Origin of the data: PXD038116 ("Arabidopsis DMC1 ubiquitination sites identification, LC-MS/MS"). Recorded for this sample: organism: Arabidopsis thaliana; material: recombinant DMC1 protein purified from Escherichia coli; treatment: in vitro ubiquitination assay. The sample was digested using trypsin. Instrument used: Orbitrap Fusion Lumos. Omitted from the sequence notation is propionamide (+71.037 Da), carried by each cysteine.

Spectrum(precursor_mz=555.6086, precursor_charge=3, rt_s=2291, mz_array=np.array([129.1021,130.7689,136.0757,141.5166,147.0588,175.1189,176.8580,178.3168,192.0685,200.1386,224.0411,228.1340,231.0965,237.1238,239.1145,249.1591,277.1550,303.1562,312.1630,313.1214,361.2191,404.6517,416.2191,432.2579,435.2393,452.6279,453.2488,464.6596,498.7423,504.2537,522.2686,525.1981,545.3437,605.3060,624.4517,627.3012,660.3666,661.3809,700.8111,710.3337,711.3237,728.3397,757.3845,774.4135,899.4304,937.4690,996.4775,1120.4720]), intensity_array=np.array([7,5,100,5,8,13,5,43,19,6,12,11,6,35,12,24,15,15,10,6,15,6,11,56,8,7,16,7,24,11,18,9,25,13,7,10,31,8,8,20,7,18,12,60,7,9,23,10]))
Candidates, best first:
* HTLTCTYNDLASVR (confidence 99%)
Mods: only the fixed ones; Chemical formula: C70H113N21O24S; Calculated monoisotopic mass: 1663.7988 Da; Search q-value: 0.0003; Measured neutral mass: 1663.804 Da
Explained peaks: 175.1189: y1 | 361.2191: y3 | 432.2579: y4 | 545.3437: y5 | 660.3666: y6 | 774.4135: y7 | 937.4690: y8 | 239.1145: b2 | 453.2488: b4 | 627.3012: b5 | 728.3397: b6 | 1120.4720: b9 | 757.3845: y7-NH3 | 435.2393: b4-H2O | 710.3337: b6-H2O | 136.0757: immonium Y